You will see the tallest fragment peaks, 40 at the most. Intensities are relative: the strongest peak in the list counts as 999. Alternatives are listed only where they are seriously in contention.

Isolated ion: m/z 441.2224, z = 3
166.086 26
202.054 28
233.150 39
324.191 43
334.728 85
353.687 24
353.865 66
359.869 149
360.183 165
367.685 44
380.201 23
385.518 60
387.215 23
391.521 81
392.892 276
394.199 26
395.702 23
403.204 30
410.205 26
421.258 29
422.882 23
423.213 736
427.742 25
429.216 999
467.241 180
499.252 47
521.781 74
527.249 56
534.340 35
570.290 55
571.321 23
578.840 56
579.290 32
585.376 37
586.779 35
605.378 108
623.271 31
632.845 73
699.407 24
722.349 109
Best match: RYFPSTAEHTL
Match confidence: good
Error: -0.7 ppm; Explained intensity: 11%; Bonds covered: 4 of 10; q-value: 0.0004
Explained peaks: 233.150 [y_2+] | 367.685 [b_6-H2O++] | 403.204 [b_7-H2O++] | 467.241 [b_3+] | 499.252 [y_4+] | 570.290 [y_5+] | 586.779 [b_10-H2O++]

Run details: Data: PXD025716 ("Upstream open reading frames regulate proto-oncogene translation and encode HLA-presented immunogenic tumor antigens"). Biological source: Homo sapiens. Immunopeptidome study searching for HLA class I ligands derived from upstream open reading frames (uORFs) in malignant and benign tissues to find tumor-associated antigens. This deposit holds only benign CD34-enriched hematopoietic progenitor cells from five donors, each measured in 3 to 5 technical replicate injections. HLA class I immunoaffinity purification with pan-HLA antibody W6/32 from CD34-enriched progenitor cells; peptides separated on 25 cm PepMap nano-LC column, 90 min gradient, Orbitrap Fusion Lumos, data-dependent top-speed CID, m/z 400–650. Sample details: material: CD34-enriched hematopoietic progenitor cells from mobilized blood; clinical group: benign (no hematological malignancy); extract: HLA class I peptides (W6/32 immunoaffinity); method: nano-LC-MS/MS, Orbitrap Fusion Lumos, CID, positive. Digestion protocol: none (no protease). Spectra were acquired by CID fragmentation.